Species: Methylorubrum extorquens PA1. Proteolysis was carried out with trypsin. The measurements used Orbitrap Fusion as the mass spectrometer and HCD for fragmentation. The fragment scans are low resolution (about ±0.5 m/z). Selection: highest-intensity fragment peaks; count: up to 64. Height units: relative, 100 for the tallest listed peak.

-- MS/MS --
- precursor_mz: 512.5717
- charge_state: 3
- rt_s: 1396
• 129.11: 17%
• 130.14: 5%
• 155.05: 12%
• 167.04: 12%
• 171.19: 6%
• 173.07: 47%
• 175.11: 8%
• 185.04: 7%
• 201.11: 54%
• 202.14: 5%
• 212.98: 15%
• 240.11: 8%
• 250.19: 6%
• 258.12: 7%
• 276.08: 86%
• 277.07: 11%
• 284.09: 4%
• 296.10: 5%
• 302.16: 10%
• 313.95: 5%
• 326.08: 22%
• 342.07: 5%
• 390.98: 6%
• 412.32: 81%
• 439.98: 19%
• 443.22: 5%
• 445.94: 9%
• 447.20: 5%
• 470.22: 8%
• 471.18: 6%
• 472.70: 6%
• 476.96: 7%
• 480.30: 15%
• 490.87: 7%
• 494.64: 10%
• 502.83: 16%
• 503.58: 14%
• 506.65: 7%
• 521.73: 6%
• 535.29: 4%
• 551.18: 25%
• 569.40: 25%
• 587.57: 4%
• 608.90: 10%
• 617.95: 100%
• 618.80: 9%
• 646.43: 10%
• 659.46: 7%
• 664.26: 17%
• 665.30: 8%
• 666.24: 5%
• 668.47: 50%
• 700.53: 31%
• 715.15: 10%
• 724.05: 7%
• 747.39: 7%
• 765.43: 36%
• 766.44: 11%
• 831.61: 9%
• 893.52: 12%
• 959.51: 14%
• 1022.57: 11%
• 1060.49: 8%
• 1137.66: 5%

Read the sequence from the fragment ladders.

The precursor is at m/z 512.5717, its charge is 3+, and its neutral mass is 1534.693 Da.

y ions read from the C-terminal end; the starting point is water plus a proton (19.018):
y1 175.11: +156.09 = R
y2 276.08: +100.97 = T
y4 551.18: +275.10 = a gap consistent with C(+57.02) + D, or F + K/Q, or K/Q + M(+15.99)
y5 664.26: +113.08 = L/I
y6 765.43: +101.17 = T
y7 893.52: +128.09 = K/Q
y8 1022.57: +129.05 = E
y9 1137.66: +115.09 = D
Remaining mass between the last y ion and MH+: 398.04 = a gap, left open

b series, read from the N-terminus, starting from a proton (1.007):
b2 201.11: +200.10 = a gap consistent with A + E, or L/I + S, or T + V
b3 302.16: +101.05 = T

Between the cleavages of b 302.16 and y 1137.66, by the precursor mass: 96.89 = P

These singly charged ions give only part of the sequence: [gap 200.10]TPDE(K/Q)TL[gap 275.10]TR. Read L as L or I.

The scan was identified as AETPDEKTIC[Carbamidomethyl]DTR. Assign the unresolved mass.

200.10 Da is AE, whose residues add up to 200.080.
275.10 Da is C[Carbamidomethyl]D, whose residues add up to 275.058.
Calculated mass 1534.693 Da; observed 1534.693 Da.

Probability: 99%
Explained peaks: a2 = 173.07, y1 = 175.11, b2 = 201.11, y2 = 276.08, b3-H2O = 284.09, b3 = 302.16, y10 3+ = 412.32, y11 3+ = 445.94, y7 2+ = 447.20, y8-H2O 2+ = 502.83, p-H2O 3+ = 506.65, y4 = 551.18, y9 2+ = 569.40, y10-H2O 2+ = 608.90, y10 2+ = 617.95, y5-H2O = 646.43, y11-H2O 2+ = 659.46, y5 = 664.26, y5 isotope = 665.30, y11 2+ = 668.47, y6-H2O = 747.39, y6 = 765.43, y6 isotope = 766.44, y7 = 893.52, y8 = 1022.57, y9 = 1137.66